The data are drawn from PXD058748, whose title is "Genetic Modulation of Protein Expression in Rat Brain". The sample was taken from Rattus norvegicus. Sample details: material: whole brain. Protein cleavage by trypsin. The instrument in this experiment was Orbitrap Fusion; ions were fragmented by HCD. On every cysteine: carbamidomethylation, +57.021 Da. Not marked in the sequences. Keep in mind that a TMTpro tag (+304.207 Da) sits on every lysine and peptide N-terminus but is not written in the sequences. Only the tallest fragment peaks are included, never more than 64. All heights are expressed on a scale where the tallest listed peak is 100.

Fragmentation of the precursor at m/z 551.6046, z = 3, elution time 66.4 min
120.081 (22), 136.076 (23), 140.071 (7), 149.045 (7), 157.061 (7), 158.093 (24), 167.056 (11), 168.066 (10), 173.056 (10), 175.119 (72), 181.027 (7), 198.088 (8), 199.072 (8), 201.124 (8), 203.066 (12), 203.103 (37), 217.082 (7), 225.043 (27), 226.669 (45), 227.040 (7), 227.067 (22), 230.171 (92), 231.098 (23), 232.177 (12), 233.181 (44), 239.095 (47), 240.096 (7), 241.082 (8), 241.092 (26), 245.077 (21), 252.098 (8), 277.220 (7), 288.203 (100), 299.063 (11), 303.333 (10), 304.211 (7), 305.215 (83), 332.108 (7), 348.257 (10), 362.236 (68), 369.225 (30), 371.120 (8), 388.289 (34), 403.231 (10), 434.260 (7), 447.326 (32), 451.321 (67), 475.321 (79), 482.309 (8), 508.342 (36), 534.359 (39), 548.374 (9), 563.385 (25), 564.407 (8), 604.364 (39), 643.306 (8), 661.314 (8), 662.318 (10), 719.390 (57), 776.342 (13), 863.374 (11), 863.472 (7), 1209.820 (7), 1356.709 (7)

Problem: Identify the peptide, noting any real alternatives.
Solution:
1. GIEDASDEEDLR - secure

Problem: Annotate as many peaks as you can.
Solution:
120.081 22 unknown
136.076 23 unknown
140.071 7 unknown
149.045 7 unknown
157.061 7 unknown
158.093 24 y1-NH3
167.056 11 unknown
168.066 10 unknown
173.056 10 unknown
175.119 72 y1
181.027 7 unknown
198.088 8 unknown
199.072 8 unknown
201.124 8 unknown
203.066 12 unknown
203.103 37 unknown
217.082 7 unknown
225.043 27 unknown
226.669 45 unknown
227.040 7 unknown
227.067 22 unknown
230.171 92 unknown
231.098 23 unknown
232.177 12 unknown
233.181 44 unknown
239.095 47 unknown
240.096 7 unknown
241.082 8 unknown
241.092 26 unknown
245.077 21 unknown
252.098 8 unknown
277.220 7 unknown
288.203 100 y2
299.063 11 unknown
303.333 10 unknown
304.211 7 unknown
305.215 83 intact tag
332.108 7 int SDE
348.257 10 unknown
362.236 68 b1
369.225 30 unknown
371.120 8 unknown
388.289 34 unknown
403.231 10 y3
434.260 7 unknown
447.326 32 a2
451.321 67 unknown
475.321 79 b2
482.309 8 unknown
508.342 36 unknown
534.359 39 unknown
548.374 9 unknown
563.385 25 unknown
564.407 8 unknown
604.364 39 b3
643.306 8 y5-H2O
661.314 8 y5
662.318 10 unknown
719.390 57 b4
776.342 13 y6
863.374 11 y7
863.472 7 unknown
1209.820 7 unknown
1356.709 7 unknown

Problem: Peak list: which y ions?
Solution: y1, y2, y3, y5, y6 and y7.

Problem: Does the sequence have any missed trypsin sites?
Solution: The peptide contains none.

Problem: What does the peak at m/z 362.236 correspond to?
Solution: m/z 362.236: b1, the first residue (G), charge 1+.